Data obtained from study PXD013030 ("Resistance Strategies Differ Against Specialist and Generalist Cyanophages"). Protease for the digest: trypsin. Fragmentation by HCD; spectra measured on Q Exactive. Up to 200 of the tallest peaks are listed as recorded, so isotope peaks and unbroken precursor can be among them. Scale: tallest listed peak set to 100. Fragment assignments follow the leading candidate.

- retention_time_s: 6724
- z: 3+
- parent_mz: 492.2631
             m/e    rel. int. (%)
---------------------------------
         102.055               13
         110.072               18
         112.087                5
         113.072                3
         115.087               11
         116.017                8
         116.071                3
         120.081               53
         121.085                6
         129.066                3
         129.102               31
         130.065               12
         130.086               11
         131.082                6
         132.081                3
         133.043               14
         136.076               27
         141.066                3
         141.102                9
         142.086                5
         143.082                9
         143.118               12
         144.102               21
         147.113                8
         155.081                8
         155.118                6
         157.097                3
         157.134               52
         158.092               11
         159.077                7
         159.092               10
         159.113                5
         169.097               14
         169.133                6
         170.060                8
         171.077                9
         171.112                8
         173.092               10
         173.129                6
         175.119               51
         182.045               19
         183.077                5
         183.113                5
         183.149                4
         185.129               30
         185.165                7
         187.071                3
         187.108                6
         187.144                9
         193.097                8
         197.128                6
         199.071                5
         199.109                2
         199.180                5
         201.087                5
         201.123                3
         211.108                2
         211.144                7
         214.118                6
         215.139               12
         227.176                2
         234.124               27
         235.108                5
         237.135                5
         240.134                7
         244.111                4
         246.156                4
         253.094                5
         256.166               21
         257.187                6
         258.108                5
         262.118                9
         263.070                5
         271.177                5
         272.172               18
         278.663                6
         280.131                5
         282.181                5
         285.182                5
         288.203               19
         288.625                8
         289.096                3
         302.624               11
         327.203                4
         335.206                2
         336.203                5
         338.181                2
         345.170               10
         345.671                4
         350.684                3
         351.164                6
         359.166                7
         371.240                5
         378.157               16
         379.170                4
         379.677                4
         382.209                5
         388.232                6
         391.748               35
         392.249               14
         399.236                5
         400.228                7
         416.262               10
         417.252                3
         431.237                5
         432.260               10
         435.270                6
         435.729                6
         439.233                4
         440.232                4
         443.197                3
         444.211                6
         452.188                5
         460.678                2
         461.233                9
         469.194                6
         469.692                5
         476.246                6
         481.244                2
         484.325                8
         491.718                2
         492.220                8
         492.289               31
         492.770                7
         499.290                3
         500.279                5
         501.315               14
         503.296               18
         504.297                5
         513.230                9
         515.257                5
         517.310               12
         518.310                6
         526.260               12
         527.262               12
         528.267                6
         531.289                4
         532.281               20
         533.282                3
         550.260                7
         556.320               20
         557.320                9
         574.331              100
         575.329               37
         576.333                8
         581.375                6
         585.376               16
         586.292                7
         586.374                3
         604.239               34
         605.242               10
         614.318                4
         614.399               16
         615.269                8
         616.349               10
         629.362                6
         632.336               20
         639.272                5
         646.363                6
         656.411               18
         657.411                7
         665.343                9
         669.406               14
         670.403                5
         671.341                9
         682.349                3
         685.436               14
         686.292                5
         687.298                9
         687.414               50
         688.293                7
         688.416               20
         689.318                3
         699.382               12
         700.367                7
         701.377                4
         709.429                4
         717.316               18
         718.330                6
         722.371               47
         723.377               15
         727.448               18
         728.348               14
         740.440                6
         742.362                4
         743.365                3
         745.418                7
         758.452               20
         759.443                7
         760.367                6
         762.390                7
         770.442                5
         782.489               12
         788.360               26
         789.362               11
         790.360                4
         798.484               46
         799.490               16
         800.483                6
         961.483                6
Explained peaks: y(1) +R (175.119); y(2) +L (288.203); y(3) +Q (416.262); y(4) +T (517.310); y(5) +G (574.331); y(6) +L (687.414); y(7) +A (758.452); b(3) +K[Carboxymethyl]EQ (444.211); b(4) +C[Carbamidomethyl] (604.239); b(4)++ (302.624); b(5)++ +L (359.166); b(6) +A (788.360); y(1)-NH3 (158.092); y(2)-NH3 (271.177); y(3)-NH3 (399.236); y(4)-NH3 (500.279); y(5)-H2O (556.320); y(5)-H2O++ (278.663); y(6)-H2O (669.406); y(6)-H2O++ (335.206); y(7)-H2O (740.440); a(1) (159.113); a(6) (760.367); Imm-E (102.055); Imm-R-NH3 (112.087); Imm-C(cam) (133.043); y(4) isotope (518.310); y(5)-H2O isotope (557.320); y(5) isotope (575.329); y(5) 2nd isotope (576.333); b(4) isotope (605.242); y(6) isotope (688.416); b(6) isotope (789.362); b(6) 2nd isotope (790.360)
Candidate: K[Carboxymethyl]EQC[Carbamidomethyl]LALGTQLR
Assignment confidence: long shot, 35%
Observed mass: 1473.767 Da